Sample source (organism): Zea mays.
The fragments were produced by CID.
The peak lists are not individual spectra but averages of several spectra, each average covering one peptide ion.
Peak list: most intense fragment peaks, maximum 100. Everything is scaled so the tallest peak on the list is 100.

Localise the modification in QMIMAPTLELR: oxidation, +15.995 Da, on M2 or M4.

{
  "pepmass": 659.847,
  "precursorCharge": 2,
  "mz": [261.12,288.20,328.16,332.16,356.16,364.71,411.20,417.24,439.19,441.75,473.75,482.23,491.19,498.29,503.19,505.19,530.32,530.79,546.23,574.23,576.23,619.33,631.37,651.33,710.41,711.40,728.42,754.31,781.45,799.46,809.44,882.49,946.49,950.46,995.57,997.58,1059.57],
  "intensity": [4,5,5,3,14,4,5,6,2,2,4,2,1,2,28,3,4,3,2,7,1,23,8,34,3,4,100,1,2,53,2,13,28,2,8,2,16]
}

Agreement with y8++ at 473.75, y8 at 946.49 and y9 at 1059.57 is found for M4 but not for M2. QMIM(+15.99)APTLELR, modified at M4.

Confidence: 0.99
What each peak is:
261.12 → int. IM(+15.99)
288.20 → y2
332.16 → int. IM(+15.99)A
356.16 → b3-NH3
364.71 → y6++
417.24 → y3
441.75 → y8-CH4SO++
473.75 → y8++
503.19 → b4-NH3
530.32 → y4
574.23 → b5-NH3
631.37 → y5
651.33 → prec-NH3++
710.41 → y6-H2O
711.40 → y6-NH3
728.42 → y6
781.45 → y7-H2O
799.46 → y7
882.49 → y8-CH4SO
946.49 → y8
995.57 → y9-CH4SO
1059.57 → y9